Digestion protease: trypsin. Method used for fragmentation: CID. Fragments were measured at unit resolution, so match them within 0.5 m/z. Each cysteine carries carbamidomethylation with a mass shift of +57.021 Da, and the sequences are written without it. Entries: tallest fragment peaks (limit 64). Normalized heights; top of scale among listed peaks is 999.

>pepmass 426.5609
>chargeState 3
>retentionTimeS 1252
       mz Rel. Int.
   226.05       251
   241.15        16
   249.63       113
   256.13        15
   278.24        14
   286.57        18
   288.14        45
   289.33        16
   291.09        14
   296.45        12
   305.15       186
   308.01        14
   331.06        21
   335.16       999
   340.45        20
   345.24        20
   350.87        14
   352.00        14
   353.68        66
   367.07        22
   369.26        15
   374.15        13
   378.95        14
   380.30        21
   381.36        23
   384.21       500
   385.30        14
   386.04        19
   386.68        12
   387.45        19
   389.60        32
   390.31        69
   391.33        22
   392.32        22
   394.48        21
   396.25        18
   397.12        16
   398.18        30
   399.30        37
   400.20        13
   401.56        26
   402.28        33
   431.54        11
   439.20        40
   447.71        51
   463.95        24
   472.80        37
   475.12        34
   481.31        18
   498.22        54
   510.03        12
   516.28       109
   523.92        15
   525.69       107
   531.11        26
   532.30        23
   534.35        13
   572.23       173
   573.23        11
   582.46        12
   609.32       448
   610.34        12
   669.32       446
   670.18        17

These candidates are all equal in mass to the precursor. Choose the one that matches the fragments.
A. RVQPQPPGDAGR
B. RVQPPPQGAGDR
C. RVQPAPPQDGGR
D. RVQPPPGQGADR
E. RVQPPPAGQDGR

Option A.

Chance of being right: 99%
What each peak is:
m/z 305.15: b5 2+
m/z 335.16: y7 2+
m/z 353.68: b6 2+
m/z 384.21: b3
m/z 385.30: b3 isotope
m/z 399.30: y8 2+
m/z 402.28: b7 2+
m/z 447.71: y9 2+
m/z 475.12: y5
m/z 572.23: y6
m/z 573.23: y6 isotope
m/z 609.32: b5
m/z 610.34: b5 isotope
m/z 669.32: y7
m/z 670.18: y7 isotope